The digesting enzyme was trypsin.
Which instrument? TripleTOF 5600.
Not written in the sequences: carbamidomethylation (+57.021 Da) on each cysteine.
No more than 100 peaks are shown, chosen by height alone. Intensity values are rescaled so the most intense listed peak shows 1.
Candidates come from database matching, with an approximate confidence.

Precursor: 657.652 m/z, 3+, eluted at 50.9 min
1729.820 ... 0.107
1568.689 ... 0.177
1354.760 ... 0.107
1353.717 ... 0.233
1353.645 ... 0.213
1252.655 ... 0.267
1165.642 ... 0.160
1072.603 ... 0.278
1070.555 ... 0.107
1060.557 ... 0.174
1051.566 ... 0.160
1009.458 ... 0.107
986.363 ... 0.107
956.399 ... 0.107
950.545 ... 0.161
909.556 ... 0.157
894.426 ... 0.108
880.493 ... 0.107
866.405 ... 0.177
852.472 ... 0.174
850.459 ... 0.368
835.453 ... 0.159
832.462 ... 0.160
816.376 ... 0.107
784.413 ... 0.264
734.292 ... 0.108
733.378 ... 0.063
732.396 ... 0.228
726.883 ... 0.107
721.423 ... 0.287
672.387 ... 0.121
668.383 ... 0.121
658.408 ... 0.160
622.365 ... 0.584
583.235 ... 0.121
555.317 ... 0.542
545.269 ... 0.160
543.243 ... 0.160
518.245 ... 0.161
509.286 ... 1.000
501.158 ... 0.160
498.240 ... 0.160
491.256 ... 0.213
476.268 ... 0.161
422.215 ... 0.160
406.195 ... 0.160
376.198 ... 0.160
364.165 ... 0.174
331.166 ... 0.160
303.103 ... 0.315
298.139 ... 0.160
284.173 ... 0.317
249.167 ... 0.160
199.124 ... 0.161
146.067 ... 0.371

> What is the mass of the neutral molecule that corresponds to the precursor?
Computed: 1969.934 Da. Method: (m/z − 1.00728) × 3.

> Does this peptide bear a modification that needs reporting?
Yes, it is modified: acetylation on the N-terminus.

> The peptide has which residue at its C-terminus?
Lysine [K].

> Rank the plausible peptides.
(+42.01)-METDVTSDTVEVLPQHK (0.99)

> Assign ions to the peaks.
284.173 is y2, 303.103 is b2, 501.158 is b4-H2O, 509.286 is y4, 622.365 is y5, 721.423 is y6, 726.883 is y13++, 784.413 is y14++, 832.462 is y7-H2O, 1165.642 is y10, 1252.655 is y11, 1353.717 is y12

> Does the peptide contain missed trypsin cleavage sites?
Count: 0.

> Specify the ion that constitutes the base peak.
m/z: 509.286 | Ion: y4 | Description: the last 4 residues (PQHK), charge 1+